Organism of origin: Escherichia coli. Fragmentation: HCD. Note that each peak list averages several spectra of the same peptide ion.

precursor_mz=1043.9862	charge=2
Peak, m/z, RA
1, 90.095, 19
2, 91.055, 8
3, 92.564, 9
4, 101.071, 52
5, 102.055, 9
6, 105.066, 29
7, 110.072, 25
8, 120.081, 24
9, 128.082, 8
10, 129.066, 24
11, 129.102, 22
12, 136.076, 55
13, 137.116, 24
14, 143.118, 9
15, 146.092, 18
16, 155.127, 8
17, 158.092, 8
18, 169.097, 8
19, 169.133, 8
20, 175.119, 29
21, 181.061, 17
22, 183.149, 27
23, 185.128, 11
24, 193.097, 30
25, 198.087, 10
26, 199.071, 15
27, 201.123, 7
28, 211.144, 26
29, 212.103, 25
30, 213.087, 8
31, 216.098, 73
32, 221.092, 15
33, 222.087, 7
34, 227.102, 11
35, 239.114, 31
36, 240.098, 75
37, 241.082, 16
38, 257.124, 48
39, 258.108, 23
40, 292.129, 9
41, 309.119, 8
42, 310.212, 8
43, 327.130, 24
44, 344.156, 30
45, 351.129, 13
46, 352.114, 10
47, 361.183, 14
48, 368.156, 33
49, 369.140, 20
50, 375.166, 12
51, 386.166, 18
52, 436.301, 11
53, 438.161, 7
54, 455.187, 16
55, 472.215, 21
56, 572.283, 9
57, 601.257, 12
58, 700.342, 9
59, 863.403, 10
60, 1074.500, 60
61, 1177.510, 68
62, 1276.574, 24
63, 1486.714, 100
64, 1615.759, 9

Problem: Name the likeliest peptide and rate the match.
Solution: {"SQQQEPLVCPNYQSYFR": "secure"}

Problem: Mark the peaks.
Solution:
1486.714 → y12
240.098 → int QE-H2O
216.098 → b2
1177.510 → y9
1074.500 → y8
136.076 → imm. Y
101.071 → imm. Q
257.124 → int QQ
368.156 → int QQE-H2O
344.156 → b3
175.119 → y1
183.149 → int PL-CO
211.144 → int PL
212.103 → int PN
327.130 → b3-NH3
1276.574 → y10
120.081 → imm. F
258.108 → int QE
472.215 → b4
386.166 → int QQE
455.187 → b4-NH3
199.071 → b2-NH3
375.166 → int PNY
601.257 → b5
227.102 → int EP
863.403 → y6
198.087 → b2-H2O
1615.759 → y13
700.342 → y5
292.129 → int YQ
572.283 → y4
102.055 → imm. E
158.092 → y1-NH3
310.212 → int PLV

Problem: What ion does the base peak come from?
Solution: The peak at m/z 1486.714 is y12: the last 12 residues (PLVCPNYQSYFR), charge 1+.